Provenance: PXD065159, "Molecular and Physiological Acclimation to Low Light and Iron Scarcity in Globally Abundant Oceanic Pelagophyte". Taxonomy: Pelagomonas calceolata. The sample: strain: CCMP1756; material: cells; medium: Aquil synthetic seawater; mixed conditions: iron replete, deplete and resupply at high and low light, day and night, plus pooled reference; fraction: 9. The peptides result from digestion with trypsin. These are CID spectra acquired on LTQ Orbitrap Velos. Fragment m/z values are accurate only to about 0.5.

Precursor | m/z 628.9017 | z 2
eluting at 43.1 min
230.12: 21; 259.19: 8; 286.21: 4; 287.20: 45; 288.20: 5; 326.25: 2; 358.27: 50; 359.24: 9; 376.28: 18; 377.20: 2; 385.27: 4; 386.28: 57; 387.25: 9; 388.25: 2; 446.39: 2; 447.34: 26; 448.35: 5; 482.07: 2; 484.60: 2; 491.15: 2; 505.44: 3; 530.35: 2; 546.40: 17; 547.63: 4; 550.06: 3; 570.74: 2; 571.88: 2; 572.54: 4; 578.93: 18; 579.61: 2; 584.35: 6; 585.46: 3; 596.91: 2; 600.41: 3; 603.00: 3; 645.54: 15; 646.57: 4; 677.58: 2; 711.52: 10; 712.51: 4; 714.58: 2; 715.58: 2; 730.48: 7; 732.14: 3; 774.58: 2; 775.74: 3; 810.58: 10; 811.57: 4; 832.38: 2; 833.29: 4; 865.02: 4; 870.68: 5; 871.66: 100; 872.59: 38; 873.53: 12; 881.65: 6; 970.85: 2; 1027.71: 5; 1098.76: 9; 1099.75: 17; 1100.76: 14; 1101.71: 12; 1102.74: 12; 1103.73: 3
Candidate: [TMT6plex]-GVPEVVAK[TMT6plex] (0.99)
PTMs: a TMT 6/10/11-plex tag on the N-terminus and a TMT 6/10/11-plex tag on K8 | Calculated monoisotopic mass: 1255.7906 Da | Error: -1.4 ppm | Cleavages seen: 7 of 7 | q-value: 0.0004 | Protein match: Anaphase-promoting complex subunit 4 WD40 domain-containing protein (PCAL00307_LOCUS13919, A0A7S3ZYU1)
Peaks accounted for: y6 871.66; b2 386.28; a2 358.27; b1 287.20; y6 iso1 872.59; y2 447.34; y1 376.28; y3 546.40; y4 645.54; b6 810.58; b5 711.52; b2 iso1 387.25; a1 259.19; b7 881.65; y2 iso1 448.35; b6 iso1 811.57; y4 iso1 646.57; b5 iso1 712.51; y1 iso1 377.20; y5 774.58